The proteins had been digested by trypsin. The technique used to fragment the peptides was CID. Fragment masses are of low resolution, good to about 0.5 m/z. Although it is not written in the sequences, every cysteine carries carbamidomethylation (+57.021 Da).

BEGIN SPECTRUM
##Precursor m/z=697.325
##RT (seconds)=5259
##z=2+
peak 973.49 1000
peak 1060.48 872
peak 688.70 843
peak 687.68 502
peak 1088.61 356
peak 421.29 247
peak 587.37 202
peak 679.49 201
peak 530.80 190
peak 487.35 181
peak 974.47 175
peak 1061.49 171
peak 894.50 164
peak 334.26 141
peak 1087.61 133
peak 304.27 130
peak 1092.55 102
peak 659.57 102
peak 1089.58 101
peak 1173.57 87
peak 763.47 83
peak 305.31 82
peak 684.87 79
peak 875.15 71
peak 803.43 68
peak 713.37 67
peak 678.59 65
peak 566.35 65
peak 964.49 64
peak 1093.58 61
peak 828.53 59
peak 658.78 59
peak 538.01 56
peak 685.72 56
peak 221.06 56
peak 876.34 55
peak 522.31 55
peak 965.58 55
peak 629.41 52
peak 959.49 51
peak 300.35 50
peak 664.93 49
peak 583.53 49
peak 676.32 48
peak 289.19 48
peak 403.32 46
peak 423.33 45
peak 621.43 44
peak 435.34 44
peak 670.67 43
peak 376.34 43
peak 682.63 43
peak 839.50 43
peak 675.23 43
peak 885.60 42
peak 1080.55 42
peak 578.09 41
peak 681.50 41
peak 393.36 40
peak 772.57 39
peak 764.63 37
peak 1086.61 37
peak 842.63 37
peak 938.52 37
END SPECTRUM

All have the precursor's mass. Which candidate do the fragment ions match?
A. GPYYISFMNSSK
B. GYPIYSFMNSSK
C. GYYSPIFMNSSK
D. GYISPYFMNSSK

D fits best.

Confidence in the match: 0.99
Peak labels:
  221.06 b2
  304.27 y3-NH3
  334.26 b3
  403.32 b4-H2O
  421.29 b4
  435.34 y4
  487.35 y8^2
  530.80 y9^2
  566.35 y5
  587.37 y10^2
  681.50 b6
  688.70 precursor-H2O^2
  713.37 y6
  828.53 b7
  959.49 b8
  973.49 y8
  974.47 y8 M+1
  1060.48 y9
  1061.49 y9 M+1
  1173.57 y10